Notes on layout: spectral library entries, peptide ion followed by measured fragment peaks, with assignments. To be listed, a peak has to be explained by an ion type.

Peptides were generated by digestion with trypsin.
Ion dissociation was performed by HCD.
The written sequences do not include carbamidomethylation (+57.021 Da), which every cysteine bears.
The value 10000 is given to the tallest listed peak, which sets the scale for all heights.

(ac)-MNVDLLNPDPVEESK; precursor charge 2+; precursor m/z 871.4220
mz 174.059 int 3565 ion b1
mz 288.101 int 7001 ion b2
mz 326.170 int 1218 ion internal PVE
mz 329.146 int 4082 ion internal NVD
mz 342.203 int 1267 ion internal DLL
mz 359.175 int 2487 ion a3
mz 387.171 int 7220 ion b3
mz 485.171 int 1638 ion b4-NH3
mz 492.236 int 2094 ion y4
mz 502.194 int 10000 ion b4
mz 615.283 int 2536 ion b5
mz 688.352 int 9567 ion y6
mz 900.435 int 8584 ion y8
mz 1014.477 int 4822 ion y9
mz 1355.668 int 1896 ion y12
Probability: 99%

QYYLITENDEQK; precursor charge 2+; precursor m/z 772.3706
mz 215.139 int 1227 ion internal IT
mz 230.078 int 738 ion internal ND
mz 249.161 int 1164 ion internal YL-CO
mz 257.162 int 948 ion y2-H2O
mz 258.146 int 1830 ion y2-NH3
mz 264.135 int 5962 ion a2
mz 274.120 int 2793 ion b2-H2O
mz 275.106 int 907 ion b2-NH3
mz 275.169 int 1190 ion y2
mz 277.155 int 792 ion internal YL
mz 292.129 int 3933 ion b2
mz 386.203 int 1230 ion y3-H2O
mz 404.216 int 1158 ion y3
mz 437.182 int 1949 ion b3-H2O
mz 438.168 int 3430 ion b3-NH3
mz 455.192 int 4368 ion b3
mz 519.242 int 1102 ion y4
mz 550.266 int 2028 ion b4-H2O
mz 551.261 int 1718 ion b4-NH3
mz 633.283 int 2446 ion y5
mz 663.356 int 940 ion b5-H2O
mz 762.330 int 2246 ion y6
mz 763.365 int 3013 ion prec-H2O++
mz 845.362 int 651 ion y7-H2O
mz 846.359 int 927 ion y7-NH3
mz 863.372 int 10000 ion y7
mz 958.452 int 704 ion y8-H2O
mz 976.461 int 7524 ion y8
mz 1089.554 int 3608 ion y9
mz 1251.559 int 1292 ion b10-H2O
mz 1252.608 int 4204 ion y10
Probability: 99%